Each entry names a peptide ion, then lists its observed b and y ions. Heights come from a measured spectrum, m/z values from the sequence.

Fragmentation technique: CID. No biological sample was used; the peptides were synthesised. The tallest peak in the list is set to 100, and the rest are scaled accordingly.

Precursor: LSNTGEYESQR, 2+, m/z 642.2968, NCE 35
* 201.1234 [2.83] = b2
* 303.1775 [7.15] = y2
* 315.1663 [3.91] = b3
* 341.6614 [0.36] = y5++
* 390.2096 [38.62] = y3
* 406.1827 [0.24] = y6++
* 416.2140 [16.31] = b4
* 434.6934 [0.23] = y7++
* 473.2354 [4.01] = b5
* 485.2173 [2.79] = y8++
* 519.2521 [38.87] = y4
* 542.2387 [43.77] = y9++
* 585.7547 [24.74] = y10++
* 602.2780 [13.62] = b6
* 682.3155 [82.57] = y5
* 765.3414 [5.17] = b7
* 811.3581 [29.42] = y6
* 868.3795 [100.00] = y7
* 894.3840 [7.95] = b8
* 969.4272 [33.52] = y8
* 981.4160 [2.30] = b9
* 1083.4701 [15.82] = y9
* 1109.4746 [4.20] = b10
* 1170.5022 [5.18] = y10

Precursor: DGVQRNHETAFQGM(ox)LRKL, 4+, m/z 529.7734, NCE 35
* 173.0557 [3.75] = b2
* 177.1322 [0.82] = y4+++
* 208.6526 [2.23] = y3++
* 226.1440 [7.30] = y5+++
* 245.1512 [5.72] = y6+++
* 260.1969 [7.76] = y2
* 265.1947 [2.30] = y4++
* 272.1241 [6.69] = b3
* 335.6670 [7.73] = b6++
* 346.4968 [5.31] = b9+++
* 360.5392 [2.47] = y9+++
* 367.2231 [13.07] = y6++
* 394.2217 [1.21] = y10+++
* 400.1827 [6.84] = b4
* 416.2980 [19.65] = y3
* 431.2524 [11.57] = y7++
* 437.2359 [12.05] = y11+++
* 468.7177 [92.58] = b8++
* 480.8920 [66.70] = b13+++
* 482.9222 [20.41] = y12+++
* 519.2416 [14.03] = b9++
* 520.9366 [98.44] = y13+++
* 529.3820 [0.71] = y4
* 540.3051 [16.49] = y9++
* 554.7601 [25.02] = b10++
* 556.2838 [11.64] = b5
* 567.5985 [7.68] = b15+++
* 572.9703 [25.15] = y14+++
* 590.8290 [100.00] = y10++
* 615.6564 [77.93] = y15+++
* 619.6322 [22.53] = b16+++
* 628.2944 [41.67] = b11++
* 648.6793 [17.03] = y16+++
* 655.3503 [63.33] = y11++
* 662.3305 [35.84] = b17+++
* 667.6864 [6.32] = y17+++
* 670.3267 [24.82] = b6
* 676.4174 [9.77] = y5
* 692.3237 [16.99] = b12++
* 720.8344 [23.83] = b13++
* 723.8798 [4.03] = y12++
* 733.4389 [25.59] = y6
* 794.3521 [4.99] = b14++
* 807.3856 [6.96] = b7
* 861.4975 [4.10] = y7
* 936.4282 [0.93] = b8
* 972.5153 [0.36] = y16++
* 1001.0260 [0.15] = y17++
* 1008.5659 [0.90] = y8
* 1037.4760 [0.11] = b9
* 1079.6030 [0.31] = y9
* 1108.5131 [0.50] = b10
* 1180.6506 [0.27] = y10
* 1255.5814 [0.15] = b11

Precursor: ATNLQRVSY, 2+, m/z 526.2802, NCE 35
* 173.0921 [3.60] = b2
* 182.0812 [24.51] = y1
* 269.1132 [66.75] = y2
* 287.1350 [11.46] = b3
* 342.6930 [3.34] = b6++
* 368.1816 [8.25] = y3
* 383.2163 [6.21] = y6++
* 392.2272 [6.37] = b7++
* 400.2191 [22.58] = b4
* 435.7432 [45.09] = b8++
* 440.2378 [24.17] = y7++
* 490.7616 [5.40] = y8++
* 652.3413 [45.61] = y5
* 684.3787 [17.27] = b6
* 765.4254 [15.65] = y6
* 783.4471 [100.00] = b7
* 870.4792 [43.21] = b8
* 879.4683 [18.85] = y7
* 980.5160 [0.19] = y8

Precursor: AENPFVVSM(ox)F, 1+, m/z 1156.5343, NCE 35
* 400.1537 [2.68] = y3
* 499.2221 [8.46] = y4
* 559.2511 [4.31] = b5
* 598.2905 [18.51] = y5
* 658.3195 [48.75] = b6
* 745.3589 [4.61] = y6
* 757.3879 [100.00] = b7
* 842.4117 [76.42] = y7
* 844.4199 [24.46] = b8
* 956.4546 [29.91] = y8
* 991.4553 [84.77] = b9
* 1085.4972 [0.95] = y9

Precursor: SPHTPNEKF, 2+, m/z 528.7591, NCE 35
* 166.0863 [0.87] = y1
* 185.0921 [0.42] = b2
* 212.1030 [0.02] = b4++
* 269.1370 [0.02] = y4++
* 294.1812 [0.85] = y2
* 322.1510 [0.69] = b3
* 382.1721 [0.34] = b7++
* 423.1987 [1.45] = b4
* 423.2238 [1.45] = y3
* 436.7167 [100.00] = y7++
* 446.2196 [4.00] = b8++
* 485.2431 [0.78] = y8++
* 520.2514 [14.77] = b5
* 537.2667 [0.10] = y4
* 634.2944 [4.98] = b6
* 634.3195 [4.98] = y5
* 735.3672 [3.36] = y6
* 763.3369 [2.15] = b7
* 872.4261 [1.20] = y7
* 891.4319 [0.47] = b8
* 969.4789 [0.02] = y8

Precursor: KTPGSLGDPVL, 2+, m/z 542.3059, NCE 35
* 230.1499 [9.92] = b2
* 231.1703 [2.12] = y2
* 321.1845 [0.16] = b7++
* 327.2027 [0.22] = b3
* 328.2231 [20.86] = y3
* 378.6980 [1.33] = b8++
* 384.2242 [2.27] = b4
* 427.2243 [8.29] = b9++
* 443.2500 [2.74] = y4
* 471.2562 [5.60] = b5
* 476.7585 [100.00] = b10++
* 500.2715 [7.30] = y5
* 584.3402 [7.28] = b6
* 613.3555 [8.10] = y6
* 641.3617 [3.07] = b7
* 700.3876 [1.28] = y7
* 756.3887 [36.06] = b8
* 757.4091 [11.62] = y8
* 853.4414 [6.75] = b9
* 854.4618 [44.41] = y9
* 952.5098 [26.44] = b10
* 955.5095 [3.29] = y10

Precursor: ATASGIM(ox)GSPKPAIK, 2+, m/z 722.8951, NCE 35
* 244.1292 [1.28] = b3
* 260.1969 [7.64] = y2
* 331.1612 [6.41] = b4
* 331.2340 [6.41] = y3
* 388.1827 [5.22] = b5
* 399.2476 [2.28] = y8++
* 428.2867 [100.00] = y4
* 472.7653 [7.21] = y9++
* 501.2667 [11.15] = b6
* 509.2553 [0.45] = b11++
* 529.3074 [10.83] = y10++
* 556.3817 [7.30] = y5
* 557.7817 [30.71] = b12++
* 557.8181 [30.71] = y11++
* 593.3002 [1.50] = b13++
* 601.3341 [41.67] = y12++
* 636.8527 [71.48] = y13++
* 648.3021 [12.63] = b7
* 649.8423 [6.66] = b14++
* 653.4344 [88.57] = y6
* 687.3765 [20.08] = y14++
* 705.3236 [32.08] = b8
* 740.4665 [20.03] = y7
* 792.3557 [20.74] = b9
* 797.4880 [96.09] = y8
* 889.4084 [1.58] = b10
* 944.5234 [86.38] = y9
* 1017.5034 [28.76] = b11
* 1057.6074 [12.51] = y10
* 1114.5562 [25.27] = b12
* 1114.6289 [25.27] = y11
* 1185.5933 [8.83] = b13
* 1201.6609 [10.23] = y12
* 1272.6980 [3.73] = y13
* 1298.6772 [33.50] = b14
* 1373.7457 [0.13] = y14

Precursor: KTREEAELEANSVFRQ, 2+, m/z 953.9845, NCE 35
* 303.1775 [0.41] = y2
* 386.2510 [2.31] = b3
* 450.2459 [2.83] = y3
* 479.2536 [0.65] = b8++
* 515.2936 [3.74] = b4
* 532.2802 [0.52] = y9++
* 549.3143 [2.54] = y4
* 579.2935 [1.46] = b10++
* 632.3200 [0.22] = y11++
* 636.3149 [5.01] = b11++
* 636.3464 [5.01] = y5
* 644.3362 [14.47] = b5
* 679.8309 [2.39] = b12++
* 715.3734 [4.23] = b6
* 729.3652 [2.07] = b13++
* 750.3893 [4.53] = y6
* 761.3626 [1.27] = y13++
* 802.8994 [3.31] = b14++
* 821.4265 [37.50] = y7
* 839.4132 [21.95] = y14++
* 844.4159 [23.39] = b7
* 880.9500 [85.11] = b15++
* 889.9370 [100.00] = y15++
* 957.5000 [1.90] = b8
* 1063.5531 [24.55] = y9
* 1086.5426 [32.01] = b9
* 1157.5797 [4.16] = b10
* 1192.5957 [6.01] = y10
* 1263.6328 [26.46] = y11
* 1271.6227 [6.26] = b11
* 1358.6547 [3.05] = b12
* 1392.6754 [8.20] = y12
* 1457.7230 [5.34] = b13
* 1521.7180 [11.32] = y13
* 1604.7915 [2.86] = b14
* 1677.8191 [0.14] = y14
* 1760.8926 [0.28] = b15

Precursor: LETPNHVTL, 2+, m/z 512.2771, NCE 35
* 233.1496 [15.89] = y2
* 235.1421 [0.27] = y4++
* 243.1339 [50.39] = b2
* 292.1635 [0.21] = y5++
* 332.2180 [2.16] = y3
* 340.6899 [1.53] = y6++
* 344.1816 [24.55] = b3
* 346.6718 [0.91] = b6++
* 391.2138 [18.81] = y7++
* 396.2060 [2.93] = b7++
* 441.2344 [0.91] = b4
* 446.7298 [36.67] = b8++
* 455.7351 [6.74] = y8++
* 469.2769 [6.24] = y4
* 555.2773 [1.24] = b5
* 583.3198 [2.42] = y5
* 680.3726 [50.10] = y6
* 692.3362 [4.11] = b6
* 781.4203 [100.00] = y7
* 791.4046 [19.58] = b7
* 892.4523 [16.24] = b8
* 910.4629 [4.20] = y8

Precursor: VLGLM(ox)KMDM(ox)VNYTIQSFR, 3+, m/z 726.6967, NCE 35
* 213.1598 [1.52] = b2
* 269.1426 [1.03] = y4++
* 270.1812 [5.27] = b3
* 322.1874 [3.81] = y2
* 325.6847 [1.80] = y5++
* 329.7014 [1.92] = b6++
* 376.2085 [1.14] = y6++
* 383.2653 [6.26] = b4
* 395.2217 [0.47] = b7++
* 409.2194 [10.28] = y3
* 457.7402 [14.22] = y7++
* 526.2529 [12.50] = b9++
* 530.3007 [1.86] = b5
* 537.2780 [29.03] = y4
* 564.2958 [5.13] = y9++
* 575.7871 [18.99] = b10++
* 632.8085 [40.89] = b11++
* 637.8135 [10.80] = y10++
* 650.3621 [39.43] = y5
* 658.3956 [7.82] = b6
* 695.3270 [43.16] = y11++
* 714.3402 [32.86] = b12++
* 751.4097 [44.31] = y6
* 760.8472 [12.60] = y12++
* 764.8641 [22.31] = b13++
* 789.4362 [4.17] = b7
* 821.4061 [9.81] = b14++
* 904.4631 [100.00] = b8
* 914.4730 [24.95] = y7
* 928.9514 [12.35] = b16++
* 954.9545 [3.56] = y15++
* 1002.4856 [2.17] = b17++
* 1028.5160 [17.99] = y8
* 1040.0072 [2.69] = y17++
* 1051.4984 [8.04] = b9
* 1127.5844 [4.36] = y9
* 1150.5669 [5.51] = b10
* 1264.6099 [1.93] = b11
* 1274.6198 [0.24] = y10
* 1427.6731 [0.63] = b12
* 1641.8049 [0.47] = b14

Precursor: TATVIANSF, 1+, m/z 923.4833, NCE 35
* 367.1612 [5.16] = y3
* 373.2082 [9.30] = b4
* 438.1983 [5.29] = y4
* 486.2922 [40.53] = b5
* 551.2824 [29.15] = y5
* 557.3293 [32.98] = b6
* 650.3508 [7.48] = y6
* 671.3723 [21.14] = b7
* 751.3985 [16.67] = y7
* 758.4043 [100.00] = b8

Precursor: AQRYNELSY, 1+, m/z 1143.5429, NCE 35
* 356.2041 [10.71] = b3
* 382.1973 [0.63] = y3
* 511.2399 [1.57] = y4
* 519.2674 [6.68] = b4
* 625.2828 [1.13] = y5
* 633.3104 [27.49] = b5
* 762.3529 [100.00] = b6
* 788.3461 [2.97] = y6
* 875.4370 [24.80] = b7
* 944.4472 [40.55] = y7
* 962.4690 [43.26] = b8
* 1072.5059 [5.63] = y8

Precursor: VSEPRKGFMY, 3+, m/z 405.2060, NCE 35
* 182.0812 [7.95] = y1
* 187.1077 [5.91] = b2
* 285.1557 [0.23] = b5++
* 313.1216 [0.57] = y2
* 316.1503 [1.73] = b3
* 349.2032 [0.33] = b6++
* 413.2031 [0.13] = b4
* 449.7338 [47.46] = y7++
* 451.2481 [0.83] = b8++
* 514.2551 [9.58] = y8++
* 516.7684 [11.39] = b9++
* 517.2115 [5.19] = y4
* 557.7711 [100.00] = y9++
* 569.3042 [0.23] = b5
* 645.3065 [0.44] = y5
* 697.3992 [0.28] = b6
* 754.4206 [0.01] = b7
* 801.4076 [0.01] = y6
* 898.4604 [0.16] = y7
* 901.4890 [0.01] = b8